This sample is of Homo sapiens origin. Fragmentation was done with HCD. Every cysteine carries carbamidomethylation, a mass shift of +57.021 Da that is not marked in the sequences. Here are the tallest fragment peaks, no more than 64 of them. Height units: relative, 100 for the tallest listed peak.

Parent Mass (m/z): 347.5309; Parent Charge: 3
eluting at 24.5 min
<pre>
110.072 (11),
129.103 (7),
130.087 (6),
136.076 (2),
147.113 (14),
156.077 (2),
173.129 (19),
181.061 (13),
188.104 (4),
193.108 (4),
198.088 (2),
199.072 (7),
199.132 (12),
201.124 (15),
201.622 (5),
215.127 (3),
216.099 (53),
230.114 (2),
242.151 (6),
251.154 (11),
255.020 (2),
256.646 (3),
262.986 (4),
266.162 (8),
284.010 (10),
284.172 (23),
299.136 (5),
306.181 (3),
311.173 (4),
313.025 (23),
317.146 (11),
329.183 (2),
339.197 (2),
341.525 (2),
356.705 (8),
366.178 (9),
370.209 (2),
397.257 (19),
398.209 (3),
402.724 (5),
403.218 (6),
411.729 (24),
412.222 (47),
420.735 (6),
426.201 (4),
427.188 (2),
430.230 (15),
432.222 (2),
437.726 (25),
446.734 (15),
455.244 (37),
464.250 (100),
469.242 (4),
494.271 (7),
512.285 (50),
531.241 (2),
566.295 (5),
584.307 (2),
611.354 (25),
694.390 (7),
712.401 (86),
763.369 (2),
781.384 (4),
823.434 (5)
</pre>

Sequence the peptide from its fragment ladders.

A neutral mass of 1039.571 Da follows from the precursor at m/z 347.5309 with charge 3+.

y series from the C-terminal end, starting value H2O + H+ (19.018):
y1 147.113: +128.095 = K
y2 284.172: +137.059 = H
y3 397.257: +113.085 = L/I
y4 512.285: +115.028 = D
y5 611.354: +99.069 = V
y6 712.401: +101.047 = T
Subtracting the last y ion from MH+: 328.18 = residues left unassigned

b series read N-terminus first; origin at a proton (1.007):
b2 201.124: +200.117 = maybe L/I + S, or T + V; order not shown
b3 329.183: +128.059 = Q
b4 430.230: +101.047 = T

Putting the steps together: [gap 200.117]QTVDLHK. This is not a full sequence. Mass does not tell L from I, so L stands for either.

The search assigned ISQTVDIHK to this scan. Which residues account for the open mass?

200.117 = IS (calculated 200.116)
The whole peptide comes to 1039.566 Da, against 1039.571 measured.

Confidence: near certain
Fragment annotation: 147.113 is y1 | 284.172 is y2 | 397.257 is y3 | 199.132 is y3 2+ | 512.285 is y4 | 256.646 is y4 2+ | 611.354 is y5 | 306.181 is y5 2+ | 712.401 is y6 | 356.705 is y6 2+ | 420.735 is y7 2+ | 464.250 is y8 2+ | 201.124 is b2 | 329.183 is b3 | 430.230 is b4 | 129.103 is y1-H2O | 130.087 is y1-NH3 | 266.162 is y2-H2O | 494.271 is y4-H2O | 694.390 is y6-H2O | 823.434 is y7-NH3 | 411.729 is y7-H2O 2+ | 455.244 is y8-H2O 2+ | 311.173 is b3-H2O | 412.222 is b4-H2O | 173.129 is a2 | 341.525 is parent-H2O 3+ | 188.104 is internal-SQ-CO | 198.088 is internal-SQ-H2O | 216.099 is internal-SQ | 230.114 is internal-QT | 299.136 is internal-SQT-H2O | 317.146 is internal-SQT | 366.178 is internal-DIH | 110.072 is imm(H)